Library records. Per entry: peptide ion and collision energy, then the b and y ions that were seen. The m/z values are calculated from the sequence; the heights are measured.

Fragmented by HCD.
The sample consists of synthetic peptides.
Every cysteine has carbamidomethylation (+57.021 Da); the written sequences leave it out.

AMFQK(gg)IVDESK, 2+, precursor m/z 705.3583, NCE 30
147.113:22.0 [y(1)] 203.085:47.0 [b(2)] 234.145:43.0 [y(2)] 350.153:15.0 [b(3)] 363.187:22.0 [y(3)] 466.755:5.0 [y(7)^2]
478.214:61.0 [y(4)] 530.785:12.0 [y(8)^2] 577.283:56.0 [y(5)] 604.320:95.0 [y(9)^2] 669.840:14.0 [y(10)^2] 690.367:76.0 [y(6)]
720.350:15.0 [b(5)] 833.434:15.0 [b(6)] 932.505:100.0 [y(7)] 1047.529:4.0 [b(8)] 1060.563:31.0 [y(8)] 1176.572:5.0 [b(9)]
1207.632:50.0 [y(9)]

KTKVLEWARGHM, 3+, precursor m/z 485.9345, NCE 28
150.058:42.0 [y(1)] 230.150:16.0 [b(2)] 350.224:2.0 [b(6)^2] 379.182:19.0 [y(6)^2] 443.703:10.0 [y(7)^2] 500.240:23.0 [y(4)]
549.779:27.0 [y(9)^2] 571.277:24.0 [y(5)] 585.343:6.0 [b(10)^2] 613.827:63.0 [y(10)^2] 653.873:70.0 [b(11)^2] 664.351:100.0 [y(11)^2]
699.440:7.0 [b(6)] 757.356:21.0 [y(6)] 886.399:16.0 [y(7)] 999.483:16.0 [y(8)] 1098.551:7.0 [y(9)]

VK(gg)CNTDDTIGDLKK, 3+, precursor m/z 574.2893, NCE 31
147.113:11.0 [y(1)] 275.208:12.0 [y(2)] 280.674:2.0 [y(5)^2] 308.647:2.0 [b(4)^2] 337.216:8.0 [y(6)^2] 342.214:13.0 [b(2)]
359.171:10.0 [b(5)^2] 387.740:7.0 [y(7)^2] 388.292:20.0 [y(3)] 416.685:6.0 [b(6)^2] 445.253:6.0 [y(8)^2] 474.198:9.0 [b(7)^2]
502.244:7.0 [b(3)] 502.767:2.0 [y(9)^2] 503.319:6.0 [y(4)] 524.722:16.0 [b(8)^2] 553.290:4.0 [y(10)^2] 560.340:100.0 [y(5)]
610.312:2.0 [y(11)^2] 616.287:10.0 [b(4)] 673.424:41.0 [y(6)] 690.327:21.0 [y(12)^2] 717.335:5.0 [b(5)] 774.472:22.0 [y(7)]
811.396:14.0 [y(13)^2] 832.362:7.0 [b(6)] 889.499:24.0 [y(8)] 947.389:8.0 [b(7)] 1004.526:13.0 [y(9)] 1048.436:13.0 [b(8)]
1105.573:3.0 [y(10)]

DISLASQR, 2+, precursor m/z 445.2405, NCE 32
175.119:7.0 [y(1)] 229.118:17.0 [b(2)] 303.178:1.0 [y(2)] 316.150:7.0 [b(3)] 390.210:13.0 [y(3)] 461.247:41.0 [y(4)]
574.331:18.0 [y(5)] 661.363:100.0 [y(6)]

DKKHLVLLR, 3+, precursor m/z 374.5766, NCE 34
175.119:100.0 [y(1)] 244.129:8.0 [b(2)] 250.681:2.0 [y(4)^2] 255.145:4.0 [b(4)^2] 288.203:30.0 [y(2)] 311.687:10.0 [b(5)^2]
372.224:5.0 [b(3)] 375.753:27.0 [y(6)^2] 401.287:95.0 [y(3)] 417.763:2.0 [b(7)^2] 500.355:61.0 [y(4)] 503.848:2.0 [y(8)^2]
509.283:4.0 [b(4)] 613.440:22.0 [y(5)] 622.367:3.0 [b(5)] 750.498:6.0 [y(6)]

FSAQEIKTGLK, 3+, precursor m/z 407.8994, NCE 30
147.113:34.0 [y(1)] 235.108:16.0 [b(2)] 260.197:7.0 [y(2)] 317.218:10.0 [y(3)] 330.226:8.0 [y(6)^2] 418.266:27.0 [y(4)]
458.777:33.0 [y(8)^2] 494.295:50.0 [y(9)^2] 537.811:100.0 [y(10)^2] 546.361:38.0 [y(5)] 659.445:35.0 [y(6)] 788.488:76.0 [y(7)]
916.546:23.0 [y(8)]

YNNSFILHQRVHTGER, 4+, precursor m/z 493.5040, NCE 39
175.119:34.0 [y(1)] 181.095:4.0 [y(3)^2] 278.114:10.0 [b(2)] 361.183:7.0 [y(3)] 373.864:14.0 [y(9)^3] 411.558:8.0 [y(10)^3]
427.733:7.0 [y(7)^2] 449.253:4.0 [y(11)^3] 462.231:14.0 [y(4)] 491.762:32.0 [y(8)^2] 498.276:1.0 [y(12)^3] 527.287:2.0 [y(13)^3]
560.292:74.0 [y(9)^2] 565.301:2.0 [y(14)^3] 599.290:12.0 [y(5)] 616.834:100.0 [y(10)^2] 673.376:58.0 [y(11)^2] 698.358:11.0 [y(6)]
746.910:33.0 [y(12)^2] 790.426:20.0 [y(13)^2] 847.448:3.0 [y(14)^2] 852.425:3.0 [b(7)]

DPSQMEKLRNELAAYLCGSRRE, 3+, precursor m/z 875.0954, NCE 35
148.060:100.0 [y(1)] 213.087:100.0 [b(2)] 300.119:66.7 [b(3)] 428.178:33.3 [b(4)] 648.330:100.0 [y(11)^2] 764.347:66.7 [y(6)]
769.873:66.7 [y(13)^2] 792.396:33.3 [b(14)^2] 968.513:66.7 [y(16)^2] 1098.554:66.7 [y(18)^2]

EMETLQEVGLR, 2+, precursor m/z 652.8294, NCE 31
175.119:18.0 [y(1)] 261.090:15.0 [b(2)] 288.203:7.0 [y(2)] 345.224:44.0 [y(3)] 351.201:3.0 [y(6)^2] 390.133:6.0 [b(3)]
407.743:2.0 [y(7)^2] 444.293:24.0 [y(4)] 491.181:3.0 [b(4)] 573.336:45.0 [y(5)] 701.394:100.0 [y(6)] 814.478:44.0 [y(7)]
915.526:54.0 [y(8)] 1044.568:45.0 [y(9)] 1175.609:3.0 [y(10)]

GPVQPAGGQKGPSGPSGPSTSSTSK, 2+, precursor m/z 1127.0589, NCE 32
155.081:28.6 [b(2)] 234.145:7.1 [y(2)] 254.150:35.7 [b(3)] 335.193:7.1 [y(3)] 382.208:32.2 [b(4)] 422.225:14.3 [y(4)]
479.261:3.6 [b(5)] 509.257:17.9 [y(5)] 550.298:10.7 [b(6)] 607.320:7.1 [b(7)] 610.304:10.7 [y(6)] 664.341:7.1 [b(8)]
792.400:10.7 [b(9)] 794.389:17.9 [y(8)] 795.392:7.1 [y(17)^2] 851.411:21.4 [y(9)] 852.413:14.3 [y(19)^2] 920.495:14.3 [b(10)]
936.458:100.0 [y(21)^2] 938.443:3.6 [y(10)] 977.516:10.7 [b(11)] 1000.488:10.7 [y(22)^2] 1035.495:17.9 [y(11)] 1050.022:3.6 [y(23)^2]
1092.517:17.9 [y(12)] 1161.601:7.1 [b(13)] 1218.623:7.1 [b(14)] 1276.602:21.4 [y(14)] 1333.623:42.8 [y(15)] 1402.707:7.1 [b(16)]
1459.729:7.1 [b(17)] 1461.718:14.3 [y(16)] 1646.798:7.1 [y(18)] 1703.819:10.7 [y(19)] 1774.857:3.6 [y(20)] 1871.909:28.6 [y(21)]